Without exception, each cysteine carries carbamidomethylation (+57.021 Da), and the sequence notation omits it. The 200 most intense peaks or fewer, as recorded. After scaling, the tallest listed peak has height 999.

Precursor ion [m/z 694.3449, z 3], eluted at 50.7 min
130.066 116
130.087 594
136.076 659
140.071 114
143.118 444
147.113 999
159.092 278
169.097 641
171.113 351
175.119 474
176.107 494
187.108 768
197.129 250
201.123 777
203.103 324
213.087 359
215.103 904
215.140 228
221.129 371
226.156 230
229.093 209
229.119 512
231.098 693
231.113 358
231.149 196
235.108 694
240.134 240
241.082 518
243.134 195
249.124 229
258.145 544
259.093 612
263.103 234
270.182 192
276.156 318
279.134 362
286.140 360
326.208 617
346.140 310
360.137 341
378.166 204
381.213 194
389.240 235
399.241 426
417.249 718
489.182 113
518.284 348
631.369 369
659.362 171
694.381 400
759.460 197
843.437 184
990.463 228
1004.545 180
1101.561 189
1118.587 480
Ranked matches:
1. VDFTEEEINNMKIELEK | firm
Modified residues: none | Monoisotopic mass: 2080.0034 Da | Precursor mass error: +4.5 ppm | Intensity explained: 31% | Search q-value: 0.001 | Protein: Ras GTPase-activating-like protein IQGAP1 (IQGAP1, A0A3Q2HXB2) | Position in protein: 367-383 | Precursor neutral mass: 2080.013 Da
Ions assigned:
130.09	y1-NH3
147.11	y1
187.11	a2
215.10	b2
258.15	y2-H2O
276.16	y2
360.14	internal NNM
378.17	internal FTE
389.24	y3
489.18	internal TEEE
518.28	y4
631.37	y5
759.46	y6
1004.55	y8
1101.56	y9-NH3
1118.59	y9

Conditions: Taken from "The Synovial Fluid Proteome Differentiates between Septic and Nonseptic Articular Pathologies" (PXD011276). Sample organism: Equus caballus. Peptides were produced with trypsin as the protease. Instrument of acquisition: Q Exactive.